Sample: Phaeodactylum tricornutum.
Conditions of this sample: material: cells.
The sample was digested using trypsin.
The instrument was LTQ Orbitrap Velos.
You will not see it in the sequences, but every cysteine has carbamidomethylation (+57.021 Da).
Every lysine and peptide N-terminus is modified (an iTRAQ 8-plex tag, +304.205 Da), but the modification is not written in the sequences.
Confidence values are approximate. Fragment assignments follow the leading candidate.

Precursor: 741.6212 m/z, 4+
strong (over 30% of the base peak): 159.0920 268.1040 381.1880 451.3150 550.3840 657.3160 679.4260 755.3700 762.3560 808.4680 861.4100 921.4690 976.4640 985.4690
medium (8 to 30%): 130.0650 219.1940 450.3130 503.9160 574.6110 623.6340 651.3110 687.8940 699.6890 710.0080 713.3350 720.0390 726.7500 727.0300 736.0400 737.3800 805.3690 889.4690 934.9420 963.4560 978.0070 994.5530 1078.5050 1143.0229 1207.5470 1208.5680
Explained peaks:
W immonium	159.09
y1	451.32
b11+++	503.92
y2	550.38
b13+++	574.61
b14+++	623.63
b15+++	657.32
y3	679.43
b11++	755.37
b17+++	762.36
b18+++	805.37
y4	808.47
b13++	861.41
b14++	934.94
b15-H2O++	976.46
b15++	985.47
y5	994.55
b16++	1078.51
b17++	1143.02
b18++	1207.55
y17++	1208.57
Ranked matches:
#1 TAAYGHFGREDPDFTWEQ[Deamidated]VK [very likely, 90%]
Modified residues: deamidation on Q18; Molecular formula: C121[13C]14H195N33[15N]2O40; Theoretical neutral mass: 2962.4711 Da; Precursor mass error: -5.2 ppm; Explained intensity: 68%; Backbone bonds with an ion: 9 of 19; Protein match: S-adenosylmethionine synthase (PHATRDRAFT_bd913, B7S466); Residues: 363-382; Species: Phaeodactylum tricornutum